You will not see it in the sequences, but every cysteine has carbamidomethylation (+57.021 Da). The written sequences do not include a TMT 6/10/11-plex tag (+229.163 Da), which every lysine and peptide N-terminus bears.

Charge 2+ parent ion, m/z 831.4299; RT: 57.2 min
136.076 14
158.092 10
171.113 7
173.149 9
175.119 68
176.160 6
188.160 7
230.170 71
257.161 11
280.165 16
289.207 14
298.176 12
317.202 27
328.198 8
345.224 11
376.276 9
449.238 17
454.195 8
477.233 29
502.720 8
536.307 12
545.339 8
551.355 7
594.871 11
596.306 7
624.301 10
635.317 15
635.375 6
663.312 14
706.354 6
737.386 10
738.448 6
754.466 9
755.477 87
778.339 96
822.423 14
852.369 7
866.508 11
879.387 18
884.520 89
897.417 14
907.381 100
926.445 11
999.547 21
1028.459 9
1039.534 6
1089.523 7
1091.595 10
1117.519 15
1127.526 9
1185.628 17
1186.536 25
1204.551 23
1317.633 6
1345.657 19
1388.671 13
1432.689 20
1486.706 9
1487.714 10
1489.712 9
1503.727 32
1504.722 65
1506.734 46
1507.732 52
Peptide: SCWDEPLSIAVR
Confidence in the match: near certain
PTMs: only the fixed ones; Molecular formula: C70[13C]4H117N18[15N]O22S; Calculated monoisotopic mass: 1660.8446 Da; Bonds covered: 10 of 11; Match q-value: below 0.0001
Assigned peaks:
136.076 14 ?
158.092 10 y(1)-NH3
171.113 7 internal-AV
173.149 9 ?
175.119 68 y(1)
176.160 6 ?
188.160 7 ?
230.170 71 whole tag
257.161 11 y(2)-NH3
280.165 16 internal-PLS-H2O
289.207 14 a(1)
298.176 12 internal-PLS
317.202 27 b(1)
328.198 8 y(3)-NH3
345.224 11 y(3)
376.276 9 ?
449.238 17 a(2)
454.195 8 ?
477.233 29 b(2)
502.720 8 ?
536.307 12 ?
545.339 8 y(5)
551.355 7 ?
594.871 11 ?
596.306 7 ?
624.301 10 ?
635.317 15 a(3)
635.375 6 ?
663.312 14 b(3)
706.354 6 ?
737.386 10 ?
738.448 6 y(7)-NH3
754.466 9 ?
755.477 87 y(7)
778.339 96 b(4)
822.423 14 precursor-H2O^2+
852.369 7 ?
866.508 11 y(8)-H2O
879.387 18 a(5)
884.520 89 y(8)
897.417 14 ?
907.381 100 b(5)
926.445 11 ?
999.547 21 y(9)
1028.459 9 ?
1039.534 6 ?
1089.523 7 a(7)
1091.595 10 ?
1117.519 15 b(7)
1127.526 9 ?
1185.628 17 y(10)
1186.536 25 b(8)-H2O
1204.551 23 b(8)
1317.633 6 b(9)
1345.657 19 y(11)
1388.671 13 b(10)
1432.689 20 ?
1486.706 9 ?
1487.714 10 ?
1489.712 9 ?
1503.727 32 ?
1504.722 65 ?
1506.734 46 ?
1507.732 52 ?

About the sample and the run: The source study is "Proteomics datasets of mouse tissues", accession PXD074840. The sample was obtained from Mus musculus. Recorded for this sample: strain: C57BL/6N; sex: male and female mixed in TMT set. Digestion enzyme: trypsin. The mass spectrometer used was Orbitrap Exploris 240, with HCD as the fragmentation method.